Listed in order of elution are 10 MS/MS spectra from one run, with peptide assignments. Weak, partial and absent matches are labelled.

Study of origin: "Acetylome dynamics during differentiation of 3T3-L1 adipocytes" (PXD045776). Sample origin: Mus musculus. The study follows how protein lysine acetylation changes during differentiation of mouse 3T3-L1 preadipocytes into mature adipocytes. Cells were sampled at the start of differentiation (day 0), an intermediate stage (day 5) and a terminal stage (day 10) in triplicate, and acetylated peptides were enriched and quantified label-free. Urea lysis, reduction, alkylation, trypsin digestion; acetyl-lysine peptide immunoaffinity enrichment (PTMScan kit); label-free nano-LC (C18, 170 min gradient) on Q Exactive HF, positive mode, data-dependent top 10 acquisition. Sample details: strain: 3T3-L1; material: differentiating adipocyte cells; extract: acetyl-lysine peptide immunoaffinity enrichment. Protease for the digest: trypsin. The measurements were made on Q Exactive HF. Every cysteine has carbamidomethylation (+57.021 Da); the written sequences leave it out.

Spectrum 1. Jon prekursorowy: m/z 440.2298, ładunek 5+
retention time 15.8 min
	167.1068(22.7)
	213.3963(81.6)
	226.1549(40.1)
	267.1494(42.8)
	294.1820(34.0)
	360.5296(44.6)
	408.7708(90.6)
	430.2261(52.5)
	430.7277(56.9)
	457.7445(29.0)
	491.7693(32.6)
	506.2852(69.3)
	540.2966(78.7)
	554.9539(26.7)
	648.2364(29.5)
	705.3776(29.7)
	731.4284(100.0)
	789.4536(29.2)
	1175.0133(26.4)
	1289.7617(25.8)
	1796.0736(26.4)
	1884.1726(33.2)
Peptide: PGGPKPGGGPGMGAPGGHPKPPHR (90%)
Chemical formula: C96H149N33O25S
Mass error: +0.1 ppm
Matched intensity: 50%
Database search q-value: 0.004
From protein: Splicing factor, proline- and glutamine-rich (Sfpq, Q8VIJ6)
Termini: one end was not made by the enzyme
Explained peaks:
- y4, 506.2852
- y6, 731.4284
- y9^2, 491.7693
- y10^2, 540.2966
- y10^3, 360.5296
- b9, 705.3776
- b11^2, 430.2261
- int. PK, 226.1549
- b11^2+i, 430.7277

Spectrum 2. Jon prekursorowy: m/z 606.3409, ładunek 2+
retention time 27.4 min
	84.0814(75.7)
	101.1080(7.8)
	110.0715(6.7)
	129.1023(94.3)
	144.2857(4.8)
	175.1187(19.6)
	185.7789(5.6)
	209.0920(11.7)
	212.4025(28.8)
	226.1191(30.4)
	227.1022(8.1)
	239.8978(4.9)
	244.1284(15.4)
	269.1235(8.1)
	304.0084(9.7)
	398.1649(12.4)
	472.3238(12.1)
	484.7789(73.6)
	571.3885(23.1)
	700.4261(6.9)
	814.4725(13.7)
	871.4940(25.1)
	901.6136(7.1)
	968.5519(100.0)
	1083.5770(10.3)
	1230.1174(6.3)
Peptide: KDPGNEVK[Propionyl]LR (85%)
Chemical formula: C52H90N16O17
Mass error: +0.2 ppm
Matched intensity: 71%
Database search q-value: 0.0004
From protein: Enoyl-CoA delta isomerase 2 (Eci2, Q9WUR2)
Explained peaks:
- y1, 175.1187
- y3, 472.3238
- y4, 571.3885
- y5, 700.4261
- y6, 814.4725
- y7, 871.4940
- y8, 968.5519
- y8^2, 484.7789
- y9, 1083.5770
- b2, 244.1284
- b2-18, 226.1191
- b2-17, 227.1022
- a1, 101.1080
- int. PGN, 269.1235
- int. PGNE, 398.1649
- K-17 immonium, 84.0814

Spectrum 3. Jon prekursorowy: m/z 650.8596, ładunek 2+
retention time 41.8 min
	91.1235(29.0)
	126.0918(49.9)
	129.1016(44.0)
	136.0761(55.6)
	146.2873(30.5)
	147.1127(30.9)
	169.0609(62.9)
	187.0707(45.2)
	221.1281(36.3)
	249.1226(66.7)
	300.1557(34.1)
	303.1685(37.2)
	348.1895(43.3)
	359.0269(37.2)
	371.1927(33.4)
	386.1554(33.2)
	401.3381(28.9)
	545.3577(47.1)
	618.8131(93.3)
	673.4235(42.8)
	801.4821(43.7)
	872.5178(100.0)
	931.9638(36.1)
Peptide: EGLEAQQTK[Propionyl]LK (90%)
Chemical formula: C56H97N15O20
Mass error: +0.9 ppm
Matched intensity: 41%
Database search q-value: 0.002
From protein: Mitochondrial potassium channel (Ccdc51, Q3URS9)
Explained peaks:
- y1, 147.1127
- y5, 673.4235
- y6, 801.4821
- y7, 872.5178
- b2, 187.0707
- b3, 300.1557
- y1-18, 129.1016
- b2-18, 169.0609
- int. GLEA, 371.1927

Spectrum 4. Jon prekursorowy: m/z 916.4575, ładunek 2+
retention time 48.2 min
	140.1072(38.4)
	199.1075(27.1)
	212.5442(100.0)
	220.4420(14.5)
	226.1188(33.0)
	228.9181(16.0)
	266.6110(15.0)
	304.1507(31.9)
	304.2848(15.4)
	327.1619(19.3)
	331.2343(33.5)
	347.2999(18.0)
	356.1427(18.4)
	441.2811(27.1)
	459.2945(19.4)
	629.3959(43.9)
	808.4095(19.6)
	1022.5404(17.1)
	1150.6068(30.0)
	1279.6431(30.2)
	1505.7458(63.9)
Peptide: TPQPEEGATYEGIQK[Propionyl]K (90%)
Chemical formula: C80H126N20O29
Mass error: +0.3 ppm
Matched intensity: 61%
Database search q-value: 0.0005
From protein: Mitochondrial 10-formyltetrahydrofolate dehydrogenase (Aldh1l2, Q8K009)
Explained peaks:
- y2, 331.2343
- y3, 459.2945
- y5, 629.3959
- y8, 1022.5404
- y10, 1150.6068
- y11, 1279.6431
- y13, 1505.7458
- b2, 199.1075
- b3, 327.1619
- y3-18, 441.2811
- y14-18^2, 808.4095
- int. PQ, 226.1188
- int. PEE, 356.1427

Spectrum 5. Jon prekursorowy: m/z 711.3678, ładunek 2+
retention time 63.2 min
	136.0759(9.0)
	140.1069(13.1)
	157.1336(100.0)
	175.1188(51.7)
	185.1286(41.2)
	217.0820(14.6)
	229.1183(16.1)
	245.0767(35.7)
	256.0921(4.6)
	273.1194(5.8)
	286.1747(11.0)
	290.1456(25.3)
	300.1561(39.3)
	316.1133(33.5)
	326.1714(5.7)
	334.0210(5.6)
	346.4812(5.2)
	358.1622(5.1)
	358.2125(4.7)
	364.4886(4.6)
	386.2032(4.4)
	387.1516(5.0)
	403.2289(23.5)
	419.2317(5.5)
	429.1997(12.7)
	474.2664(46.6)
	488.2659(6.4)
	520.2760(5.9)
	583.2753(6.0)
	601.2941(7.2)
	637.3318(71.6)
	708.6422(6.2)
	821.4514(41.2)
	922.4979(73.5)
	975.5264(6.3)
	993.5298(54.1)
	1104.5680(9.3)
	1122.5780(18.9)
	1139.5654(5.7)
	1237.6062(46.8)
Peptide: ALDEATK[Propionyl]YALDR (90%)
Chemical formula: C62H100N16O22
Mass error: +0.9 ppm
Matched intensity: 92%
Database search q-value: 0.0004
From protein: Medium-chain specific acyl-CoA dehydrogenase, mitochondrial (Acadm, P45952)
Explained peaks:
- y1, 175.1188
- y2, 290.1456
- y3, 403.2289
- y4, 474.2664
- y5, 637.3318
- y6, 821.4514
- y7, 922.4979
- y8, 993.5298
- y9, 1122.5780
- y10, 1237.6062
- b2, 185.1286
- b3, 300.1561
- b4, 429.1997
- y2-17, 273.1194
- y3-17, 386.2032
- y8-18, 975.5264
- y8-18^2, 488.2659
- y9-18, 1104.5680
- b6-18, 583.2753
- a2, 157.1336
- int. DE-28, 217.0820
- int. LD, 229.1183
- int. DE, 245.0767
- int. TK[Propionyl], 286.1747
- int. DEA, 316.1133
- int. LDE, 358.1622
- int. K[Propionyl]YA, 419.2317
- int. ATK[Propionyl]Y, 520.2760
- Y immonium, 136.0759

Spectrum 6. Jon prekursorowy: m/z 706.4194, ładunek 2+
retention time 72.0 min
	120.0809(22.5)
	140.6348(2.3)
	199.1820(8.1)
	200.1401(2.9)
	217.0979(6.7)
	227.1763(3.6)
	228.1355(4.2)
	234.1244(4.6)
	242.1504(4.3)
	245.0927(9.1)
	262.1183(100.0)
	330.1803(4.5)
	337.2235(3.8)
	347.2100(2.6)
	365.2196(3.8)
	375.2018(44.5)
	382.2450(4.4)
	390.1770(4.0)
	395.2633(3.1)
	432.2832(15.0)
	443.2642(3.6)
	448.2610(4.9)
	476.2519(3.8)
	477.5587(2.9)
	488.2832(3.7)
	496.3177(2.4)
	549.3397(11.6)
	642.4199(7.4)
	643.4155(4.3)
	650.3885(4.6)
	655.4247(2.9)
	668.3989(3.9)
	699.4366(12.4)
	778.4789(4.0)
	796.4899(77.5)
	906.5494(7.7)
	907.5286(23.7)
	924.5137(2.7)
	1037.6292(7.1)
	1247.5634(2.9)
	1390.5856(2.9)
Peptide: FNIIQPGPIK[Propionyl]TK (65%); or FNIIQPGPIKTK[Propionyl] (25%)
The site of the modification is ambiguous.
From protein: 2,4-dienoyl-CoA reductase [(3E)-enoyl-CoA-producing], mitochondrial (Decr1, Q9CQ62)
Explained peaks, assuming the first:
- y3, 432.2832
- y5, 642.4199
- y6, 699.4366
- y7, 796.4899
- y9, 1037.6292
- b2, 262.1183
- b3, 375.2018
- b4, 488.2832
- y7-18, 778.4789
- y8-18, 906.5494
- y8-17, 907.5286
- b2-17, 245.0927
- a2, 234.1244
- a3, 347.2100
- int. II-28, 199.1820
- int. NI-28, 200.1401
- int. II, 227.1763
- int. NI, 228.1355
- int. IQ, 242.1504
- int. PGPI, 365.2196
- int. PIK[Propionyl], 395.2633
- int. PGPIK[Propionyl], 549.3397
- int. PGPIK[Propionyl]T, 650.3885
- F immonium, 120.0809

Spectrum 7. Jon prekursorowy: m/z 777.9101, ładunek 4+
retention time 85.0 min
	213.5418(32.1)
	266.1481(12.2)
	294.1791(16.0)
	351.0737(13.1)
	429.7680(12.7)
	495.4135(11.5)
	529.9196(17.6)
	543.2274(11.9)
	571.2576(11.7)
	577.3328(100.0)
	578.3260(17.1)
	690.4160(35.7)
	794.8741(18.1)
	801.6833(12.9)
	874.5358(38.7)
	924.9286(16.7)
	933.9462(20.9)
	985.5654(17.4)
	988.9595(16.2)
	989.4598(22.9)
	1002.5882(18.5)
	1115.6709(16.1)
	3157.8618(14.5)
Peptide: QTMQVDEHARPQTTLEQLQK[Propionyl]LPSVFK (40%)
Explained peaks:
- y2, 294.1791
- y5, 577.3328
- y6, 690.4160
- y7, 874.5358
- y8, 1002.5882
- y9, 1115.6709
- y8-17, 985.5654
- b5-17, 571.2576
- b16-17^2, 924.9286
- b17-17^2, 988.9595
- b17-17^2+i, 989.4598

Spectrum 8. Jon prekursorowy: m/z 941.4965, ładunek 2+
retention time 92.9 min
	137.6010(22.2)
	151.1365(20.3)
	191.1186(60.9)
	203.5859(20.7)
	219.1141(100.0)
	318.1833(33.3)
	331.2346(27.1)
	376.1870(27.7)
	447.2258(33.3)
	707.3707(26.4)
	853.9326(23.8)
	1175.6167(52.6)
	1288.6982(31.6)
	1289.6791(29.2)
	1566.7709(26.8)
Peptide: AFVEFLTDEIKEEK[Propionyl]K (35%)
Explained peaks:
- y2, 331.2346
- y9, 1175.6167
- y10, 1288.6982
- b2, 219.1141
- b3, 318.1833
- b4, 447.2258
- b6, 707.3707
- a2, 191.1186
- int. FVE, 376.1870

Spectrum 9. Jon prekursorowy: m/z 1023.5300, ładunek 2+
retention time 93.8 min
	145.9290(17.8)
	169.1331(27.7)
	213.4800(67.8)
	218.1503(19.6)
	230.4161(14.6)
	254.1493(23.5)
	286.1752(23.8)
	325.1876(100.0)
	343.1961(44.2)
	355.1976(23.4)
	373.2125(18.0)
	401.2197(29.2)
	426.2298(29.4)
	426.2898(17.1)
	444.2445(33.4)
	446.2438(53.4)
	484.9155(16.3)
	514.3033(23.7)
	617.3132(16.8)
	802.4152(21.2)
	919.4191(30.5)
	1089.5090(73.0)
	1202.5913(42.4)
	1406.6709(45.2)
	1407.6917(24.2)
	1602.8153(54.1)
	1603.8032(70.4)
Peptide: ASK[Propionyl]TPVGFIGLGNMGNPMAK (40%)
Explained peaks:
- y2, 218.1503
- y4, 446.2438
- y6, 617.3132
- y9, 919.4191
- y11, 1089.5090
- y12, 1202.5913
- y14, 1406.6709
- y16, 1602.8153
- b3, 343.1961
- b4, 444.2445
- b3-18, 325.1876
- b4-18, 426.2298
- int. PVG, 254.1493
- int. K[Propionyl]T, 286.1752
- int. TPVG, 355.1976
- int. PVGF, 401.2197
- int. PVGFI, 514.3033

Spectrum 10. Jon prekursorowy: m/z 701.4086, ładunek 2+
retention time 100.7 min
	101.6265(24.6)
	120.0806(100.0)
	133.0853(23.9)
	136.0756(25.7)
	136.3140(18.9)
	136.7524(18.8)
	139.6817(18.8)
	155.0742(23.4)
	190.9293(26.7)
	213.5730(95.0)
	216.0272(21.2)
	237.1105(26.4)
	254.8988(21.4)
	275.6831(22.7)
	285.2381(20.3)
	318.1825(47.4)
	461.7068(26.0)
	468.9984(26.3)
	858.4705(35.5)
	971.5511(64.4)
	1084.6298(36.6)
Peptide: GLFIIDDK[Propionyl]GVLR (35%)
Explained peaks:
- y7, 858.4705
- y8, 971.5511
- y9, 1084.6298
- b3, 318.1825
- F immonium, 120.0806